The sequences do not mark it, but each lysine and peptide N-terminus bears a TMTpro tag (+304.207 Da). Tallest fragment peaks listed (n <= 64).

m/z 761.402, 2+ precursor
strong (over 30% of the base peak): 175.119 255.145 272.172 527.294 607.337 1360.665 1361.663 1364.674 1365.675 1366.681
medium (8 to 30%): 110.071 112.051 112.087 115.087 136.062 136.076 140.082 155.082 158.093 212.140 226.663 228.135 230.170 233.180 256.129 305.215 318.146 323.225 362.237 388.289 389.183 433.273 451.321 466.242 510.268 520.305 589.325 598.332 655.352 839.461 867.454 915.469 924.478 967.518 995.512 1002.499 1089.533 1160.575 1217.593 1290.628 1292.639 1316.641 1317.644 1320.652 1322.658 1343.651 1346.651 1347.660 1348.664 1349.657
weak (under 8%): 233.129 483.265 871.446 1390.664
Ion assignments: 175.119 y1 | 272.172 y2 | 527.294 y5 | 598.332 y6 | 655.352 y7 | 915.469 y9 | 1002.499 y10 | 1089.533 y11 | 1160.575 y12 | 362.237 b1 | 433.273 b2 | 520.305 b3 | 607.337 b4 | 867.454 b6 | 924.478 b7 | 995.512 b8 | 158.093 y1-NH3 | 255.145 y2-NH3 | 510.268 y5-NH3 | 589.325 b4-H2O | 839.461 a6 | 967.518 a8 | 256.129 internal PGT | 318.146 internal PYG | 389.183 internal PYGA | 112.087 imm R-NH3 | 136.076 imm Y | 305.215 intact tag
Putative IDs:
1. GASSPYGAPGTPR (0.99)
Modifications: only the fixed ones | Bonds covered: 9 of 12 | Protein match: Telomere-associated protein RIF1 (RIF1, Q5UIP0) | Position in protein: 399-411 | Taxon: Homo sapiens | Neutral mass: 1520.789 Da

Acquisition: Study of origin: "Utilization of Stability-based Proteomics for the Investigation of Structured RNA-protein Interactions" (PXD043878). The sample material stems from Homo sapiens. Conditions of this sample: strain: LNCaP; material: nuclear lysate. Proteins were cut into peptides with trypsin. The fragmentation method was HCD, and the measurements were made on Orbitrap Exploris 480.